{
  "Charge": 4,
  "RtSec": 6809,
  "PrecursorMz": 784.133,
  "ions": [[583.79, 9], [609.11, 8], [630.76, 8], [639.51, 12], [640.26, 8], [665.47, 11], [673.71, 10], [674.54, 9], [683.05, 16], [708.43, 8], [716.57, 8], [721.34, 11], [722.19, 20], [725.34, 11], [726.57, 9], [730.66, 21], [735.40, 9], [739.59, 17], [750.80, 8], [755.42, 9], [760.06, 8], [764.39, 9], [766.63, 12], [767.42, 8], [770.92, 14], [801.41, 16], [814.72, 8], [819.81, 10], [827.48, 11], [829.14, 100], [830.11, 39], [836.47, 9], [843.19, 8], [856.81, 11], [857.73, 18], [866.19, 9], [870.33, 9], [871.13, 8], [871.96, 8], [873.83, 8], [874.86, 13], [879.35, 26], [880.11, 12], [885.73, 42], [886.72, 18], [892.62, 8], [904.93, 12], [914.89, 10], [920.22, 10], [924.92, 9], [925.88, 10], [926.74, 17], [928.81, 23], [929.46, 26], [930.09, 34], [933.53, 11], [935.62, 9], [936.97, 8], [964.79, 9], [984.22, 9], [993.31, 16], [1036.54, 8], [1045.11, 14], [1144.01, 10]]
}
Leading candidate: LNEKALDDFCQSLVDYLSAGHFSIYER 50%
Peak assignments: b11^2+ (639.51); b12^2+ (683.05); b13^2+ (739.59); y14^2+ (829.14); y15^2+ (885.73); y17^2+ (993.31)

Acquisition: Protein cleavage by trypsin. Instrument used: LTQ Orbitrap Elite. Fragmentation used: CID. MS2 resolution: low (0.5 m/z tolerance).